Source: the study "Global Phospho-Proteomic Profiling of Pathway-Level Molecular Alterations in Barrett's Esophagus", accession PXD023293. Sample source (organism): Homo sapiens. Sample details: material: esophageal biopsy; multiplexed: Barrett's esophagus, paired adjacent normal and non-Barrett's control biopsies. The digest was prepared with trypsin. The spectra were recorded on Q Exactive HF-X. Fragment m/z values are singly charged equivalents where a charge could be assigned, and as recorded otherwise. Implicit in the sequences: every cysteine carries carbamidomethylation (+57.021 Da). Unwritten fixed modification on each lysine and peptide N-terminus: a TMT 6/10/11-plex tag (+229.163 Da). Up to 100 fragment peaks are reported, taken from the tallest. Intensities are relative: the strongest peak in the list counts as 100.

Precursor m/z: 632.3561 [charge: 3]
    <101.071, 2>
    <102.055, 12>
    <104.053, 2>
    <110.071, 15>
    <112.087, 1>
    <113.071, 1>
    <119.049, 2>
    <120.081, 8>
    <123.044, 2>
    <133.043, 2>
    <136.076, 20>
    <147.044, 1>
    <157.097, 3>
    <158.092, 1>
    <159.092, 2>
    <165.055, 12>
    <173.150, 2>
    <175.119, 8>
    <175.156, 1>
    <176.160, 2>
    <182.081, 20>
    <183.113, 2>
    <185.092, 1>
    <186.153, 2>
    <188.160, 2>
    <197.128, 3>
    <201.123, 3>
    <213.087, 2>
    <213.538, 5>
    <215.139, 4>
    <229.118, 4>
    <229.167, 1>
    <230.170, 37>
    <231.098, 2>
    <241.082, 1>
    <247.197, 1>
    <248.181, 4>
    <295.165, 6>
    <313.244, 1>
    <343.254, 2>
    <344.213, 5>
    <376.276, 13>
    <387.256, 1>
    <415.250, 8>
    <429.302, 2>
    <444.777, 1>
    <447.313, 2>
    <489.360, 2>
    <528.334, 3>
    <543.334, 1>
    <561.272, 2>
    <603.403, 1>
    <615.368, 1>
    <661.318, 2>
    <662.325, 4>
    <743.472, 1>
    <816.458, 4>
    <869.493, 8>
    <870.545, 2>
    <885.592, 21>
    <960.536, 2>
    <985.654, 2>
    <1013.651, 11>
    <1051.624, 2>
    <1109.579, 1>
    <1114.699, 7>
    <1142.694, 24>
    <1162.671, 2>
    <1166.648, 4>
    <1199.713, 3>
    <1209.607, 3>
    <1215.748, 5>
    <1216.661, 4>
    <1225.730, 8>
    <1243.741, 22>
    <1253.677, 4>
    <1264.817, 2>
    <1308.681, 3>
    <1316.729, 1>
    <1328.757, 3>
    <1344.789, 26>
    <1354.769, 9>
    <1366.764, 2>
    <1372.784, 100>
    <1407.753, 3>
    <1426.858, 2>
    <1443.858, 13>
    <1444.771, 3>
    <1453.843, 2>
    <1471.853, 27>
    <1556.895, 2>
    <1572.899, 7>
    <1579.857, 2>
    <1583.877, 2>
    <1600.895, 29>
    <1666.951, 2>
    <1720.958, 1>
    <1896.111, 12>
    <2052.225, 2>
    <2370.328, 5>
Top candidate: NALKQETEVELY
Confidence: 99%
Modified residues: only the fixed ones
Chemical formula: C79[13C]8H141N17[15N]2O27
Monoisotopic mass: 1894.0453 Da
Precursor mass error: +0.6 ppm
Protein match: Ras-related protein Rab-7a (RAB7A, P51149)
Residues: 172-183
Stretches of unproven order: none
What each peak is: 101.071 (imm(Q)) | 102.055 (imm(E)) | 136.076 (imm(Y)) | 182.081 (y1) | 201.123 (int EV-CO) | 213.087 (int ET-H2O) | 229.118 (int EV) | 230.170 (cleaved tag) | 231.098 (int ET) | 295.165 (y2) | 344.213 (b1) | 387.256 (a2) | 415.250 (b2) | 528.334 (b3) | 615.368 (int KQE) | 885.592 (b4) | 985.654 (a5) | 1013.651 (b5) | 1114.699 (a6) | 1142.694 (b6) | 1215.748 (a7) | 1225.730 (b7-H2O) | 1243.741 (b7) | 1344.789 (a8) | 1354.769 (b8-H2O) | 1372.784 (b8) | 1443.858 (a9) | 1453.843 (b9-H2O) | 1471.853 (b9) | 1572.899 (a10) | 1583.877 (b10-NH3) | 1600.895 (b10)